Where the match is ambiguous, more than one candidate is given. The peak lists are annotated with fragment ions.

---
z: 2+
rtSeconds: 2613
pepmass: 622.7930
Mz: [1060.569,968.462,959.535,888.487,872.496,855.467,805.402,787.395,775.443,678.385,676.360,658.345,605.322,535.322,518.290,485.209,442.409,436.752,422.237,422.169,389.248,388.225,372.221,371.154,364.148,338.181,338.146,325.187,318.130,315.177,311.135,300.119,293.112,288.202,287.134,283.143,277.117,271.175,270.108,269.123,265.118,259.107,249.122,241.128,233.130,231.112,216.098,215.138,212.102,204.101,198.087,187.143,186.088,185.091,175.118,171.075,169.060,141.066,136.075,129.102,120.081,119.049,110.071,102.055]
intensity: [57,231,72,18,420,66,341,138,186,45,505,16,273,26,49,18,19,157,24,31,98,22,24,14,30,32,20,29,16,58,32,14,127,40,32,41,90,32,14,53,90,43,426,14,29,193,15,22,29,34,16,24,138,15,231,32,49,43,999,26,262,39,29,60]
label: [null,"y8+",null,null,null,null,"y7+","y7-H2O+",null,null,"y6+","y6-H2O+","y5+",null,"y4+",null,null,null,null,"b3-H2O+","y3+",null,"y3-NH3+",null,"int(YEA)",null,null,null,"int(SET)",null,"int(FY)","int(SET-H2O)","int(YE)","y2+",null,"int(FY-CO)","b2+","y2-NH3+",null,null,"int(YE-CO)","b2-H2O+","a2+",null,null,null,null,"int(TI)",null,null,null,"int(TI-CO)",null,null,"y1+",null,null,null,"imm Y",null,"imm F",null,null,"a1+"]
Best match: EFYEASETIR [confident, 99%]
Elemental formula: C55H81N13O20; Theoretical neutral mass: 1243.5721 Da; Share of listed intensity explained: 67%; Cleavages seen: 8 of 9; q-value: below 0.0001; Protein match: HD domain-containing protein (HMPREF9195_01765, A0AA87NPN7); Position in protein: 511-520; Observed mass: 1243.571 Da; Order not shown by the fragments: E1-F2
Further peaks fit a co-eluting peptide: ANTSPPNLIYR (2+, m/z 623.33): b2+ 186.088, b3+ 287.134, y2+ 338.181, y6+ 775.443, y7+ 872.496, y9+ 1060.569

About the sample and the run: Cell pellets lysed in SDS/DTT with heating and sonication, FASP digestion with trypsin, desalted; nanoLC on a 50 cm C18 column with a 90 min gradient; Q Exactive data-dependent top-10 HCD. Conditions of this sample: material: cell pellet. Proteolysis was carried out with trypsin. These spectra were measured on Q Exactive.